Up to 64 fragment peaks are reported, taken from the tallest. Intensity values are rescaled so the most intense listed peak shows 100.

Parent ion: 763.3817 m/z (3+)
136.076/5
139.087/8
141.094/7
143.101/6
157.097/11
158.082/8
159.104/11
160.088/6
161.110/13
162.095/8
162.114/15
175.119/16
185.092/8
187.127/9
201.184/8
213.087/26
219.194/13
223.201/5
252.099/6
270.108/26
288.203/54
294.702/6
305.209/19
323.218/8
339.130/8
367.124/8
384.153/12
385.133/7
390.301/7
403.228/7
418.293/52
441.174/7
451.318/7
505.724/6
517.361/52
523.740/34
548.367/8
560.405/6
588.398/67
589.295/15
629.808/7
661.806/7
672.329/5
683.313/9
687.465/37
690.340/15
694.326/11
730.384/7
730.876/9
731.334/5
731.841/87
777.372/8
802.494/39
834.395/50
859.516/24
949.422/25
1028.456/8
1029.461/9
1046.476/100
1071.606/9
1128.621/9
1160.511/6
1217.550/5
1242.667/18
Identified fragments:
  175.12 y1+
  288.20 y2+
  403.23 y3+
  589.30 y5+
  690.34 y6+
  777.37 y7+
  834.40 y8+
  949.42 y9+
  1046.48 y10+
  523.74 y10++
  1160.51 y11+
  1217.55 y12+
  418.29 b1+
  517.36 b2+
  588.40 b3+
  687.47 b4+
  802.49 b5+
  859.52 b6+
  1071.61 b8+
  1128.62 b9+
  1242.67 b10+
  672.33 y6-H2O+
  1028.46 y10-H2O+
  1029.46 y10-NH3+
  390.30 a1+
  560.41 a3+
  185.09 int PD-CO
  213.09 int PD
  270.11 int DGP
  384.15 int PDGN
  385.13 int DGPD
Best match: [iTRAQ8plex]-IVAVDGPDGNPDGSTGEDLR [secure, 99%]
Molecular formula: C88[13C]7H154N27[15N]O37 | Matched intensity: 68% | Bonds covered: 17 of 19 | From protein: Uncharacterized protein (PHATRDRAFT_bd1693, B7S462) | Location: 175-194 | Organism: Phaeodactylum tricornutum | Precursor neutral mass: 2287.123 Da | Stretches of unproven order: P7-D8, G16-E17

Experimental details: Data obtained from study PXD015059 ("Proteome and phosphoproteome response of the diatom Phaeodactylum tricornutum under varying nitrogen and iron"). Taxonomy: Phaeodactylum tricornutum. Conditions of this sample: material: cells. Cleavage enzyme: trypsin. Measurements were performed with LTQ Orbitrap Velos as the instrument.